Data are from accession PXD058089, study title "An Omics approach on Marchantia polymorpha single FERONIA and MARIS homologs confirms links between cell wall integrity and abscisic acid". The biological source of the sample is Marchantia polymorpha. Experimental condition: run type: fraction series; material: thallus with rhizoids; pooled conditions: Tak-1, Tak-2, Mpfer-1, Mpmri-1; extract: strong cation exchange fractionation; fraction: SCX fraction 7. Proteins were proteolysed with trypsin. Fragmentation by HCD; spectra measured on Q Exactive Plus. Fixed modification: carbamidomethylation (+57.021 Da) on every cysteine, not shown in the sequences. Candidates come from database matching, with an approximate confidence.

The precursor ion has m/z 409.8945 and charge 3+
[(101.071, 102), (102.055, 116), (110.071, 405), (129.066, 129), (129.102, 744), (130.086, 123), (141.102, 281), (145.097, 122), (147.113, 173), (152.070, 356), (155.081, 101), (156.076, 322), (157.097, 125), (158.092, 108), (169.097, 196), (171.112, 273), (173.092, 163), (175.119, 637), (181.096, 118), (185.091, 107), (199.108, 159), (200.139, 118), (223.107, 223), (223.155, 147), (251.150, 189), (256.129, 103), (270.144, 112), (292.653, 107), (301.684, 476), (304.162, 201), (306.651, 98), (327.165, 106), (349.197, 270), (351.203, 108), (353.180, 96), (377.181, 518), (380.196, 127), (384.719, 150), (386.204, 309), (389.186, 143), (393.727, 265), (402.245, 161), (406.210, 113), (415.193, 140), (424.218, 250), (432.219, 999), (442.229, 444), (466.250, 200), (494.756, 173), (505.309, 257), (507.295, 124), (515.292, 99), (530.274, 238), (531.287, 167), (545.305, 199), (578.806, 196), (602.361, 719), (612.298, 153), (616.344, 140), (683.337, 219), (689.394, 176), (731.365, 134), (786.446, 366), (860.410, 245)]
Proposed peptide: PTATAPSPTTKR
Chance of being right: 99%
PTMs: none
Formula: C52H90N16O18
Mass error: -0.2 ppm
Explained intensity: 33%
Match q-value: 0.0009
Precursor neutral mass: 1226.662 Da
Identified fragments: 175.119 y1+, 505.309 y4+, 602.361 y5+, 301.684 y5++, 689.394 y6+, 786.446 y7+, 393.727 y7++, 515.292 y10++, 199.108 b2+, 270.144 b3+, 442.229 b5+, 158.092 y1-NH3+, 384.719 y7-H2O++, 181.096 b2-H2O+, 353.180 b4-H2O+, 424.218 b5-H2O+, 171.112 a2+, 256.129 int. APS